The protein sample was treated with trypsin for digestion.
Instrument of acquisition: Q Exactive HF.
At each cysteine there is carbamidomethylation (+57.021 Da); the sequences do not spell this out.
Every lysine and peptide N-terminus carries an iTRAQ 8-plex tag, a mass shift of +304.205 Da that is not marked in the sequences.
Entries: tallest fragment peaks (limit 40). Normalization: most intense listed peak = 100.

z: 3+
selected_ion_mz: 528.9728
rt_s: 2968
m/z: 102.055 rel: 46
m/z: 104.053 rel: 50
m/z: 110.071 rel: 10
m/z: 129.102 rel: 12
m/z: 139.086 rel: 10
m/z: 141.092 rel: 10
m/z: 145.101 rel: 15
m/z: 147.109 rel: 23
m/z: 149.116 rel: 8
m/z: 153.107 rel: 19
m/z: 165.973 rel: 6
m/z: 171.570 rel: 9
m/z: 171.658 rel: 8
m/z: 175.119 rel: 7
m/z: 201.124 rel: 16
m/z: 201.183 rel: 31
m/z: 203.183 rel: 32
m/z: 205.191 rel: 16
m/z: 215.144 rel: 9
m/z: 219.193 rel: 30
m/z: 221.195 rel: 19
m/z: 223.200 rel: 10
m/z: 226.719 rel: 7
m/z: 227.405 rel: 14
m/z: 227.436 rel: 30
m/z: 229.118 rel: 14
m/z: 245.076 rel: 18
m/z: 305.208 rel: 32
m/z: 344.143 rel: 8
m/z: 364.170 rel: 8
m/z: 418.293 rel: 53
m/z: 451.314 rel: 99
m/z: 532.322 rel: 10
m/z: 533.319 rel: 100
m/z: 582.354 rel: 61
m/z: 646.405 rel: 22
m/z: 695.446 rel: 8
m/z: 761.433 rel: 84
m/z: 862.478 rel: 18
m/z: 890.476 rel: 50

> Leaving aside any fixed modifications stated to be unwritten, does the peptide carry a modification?
No.

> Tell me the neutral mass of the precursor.
A neutral mass of 1583.897 Da follows from (m/z − 1.00728) × 3.

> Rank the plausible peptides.
IDLDELMK - 99%

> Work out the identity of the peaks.
y1 451.314; y2 582.354; y3 695.446; b1 418.293; b2 533.319; b3 646.405; b4 761.433; b5 890.476; a5 862.478; internal DL-28 201.124; internal DL 229.118; internal DE 245.076; internal DLD 344.143; Imm-E 102.055; Imm-M 104.053

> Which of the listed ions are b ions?
b1, b2, b3, b4 and b5.

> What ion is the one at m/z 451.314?
m/z 451.314 represents y1, namely the last residue (K), charge 1+.

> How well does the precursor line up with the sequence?
The computed m/z is 528.9757; the error is therefore -5.6 ppm.

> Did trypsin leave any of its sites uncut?
Zero missed sites.